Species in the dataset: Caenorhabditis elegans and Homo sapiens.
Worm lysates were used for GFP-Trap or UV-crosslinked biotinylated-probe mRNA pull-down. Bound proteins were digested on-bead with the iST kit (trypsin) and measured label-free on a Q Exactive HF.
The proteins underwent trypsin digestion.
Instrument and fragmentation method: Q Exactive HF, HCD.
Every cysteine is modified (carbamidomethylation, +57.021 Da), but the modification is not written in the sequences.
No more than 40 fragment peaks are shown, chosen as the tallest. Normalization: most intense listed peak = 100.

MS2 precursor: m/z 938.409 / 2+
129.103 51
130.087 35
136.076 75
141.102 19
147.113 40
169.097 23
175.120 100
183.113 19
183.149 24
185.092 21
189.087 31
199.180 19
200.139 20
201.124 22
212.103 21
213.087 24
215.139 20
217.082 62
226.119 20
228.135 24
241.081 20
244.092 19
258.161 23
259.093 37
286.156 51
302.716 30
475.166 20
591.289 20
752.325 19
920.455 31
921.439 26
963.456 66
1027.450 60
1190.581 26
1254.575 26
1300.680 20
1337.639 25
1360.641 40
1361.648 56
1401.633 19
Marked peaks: 175.120: y1, 752.325: y6, 1027.450: y8, 1254.575: y10, 1401.633: y11, 217.082: b2, 475.166: b4, 963.456: y8-CH4SO, 1190.581: y10-CH4SO, 1337.639: y11-CH4SO, 189.087: a2
Proposed peptide: SEEEFNIFQSM(+15.99)DIDR
Certainty: 90%
Next best: none
Modified residues: oxidation on M11 | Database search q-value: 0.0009 | Protein: SWI/SNF chromatin remodeling complex core catalytic subunit swsn-4 (swsn-4, G5EF53) | Observed mass: 1874.803 Da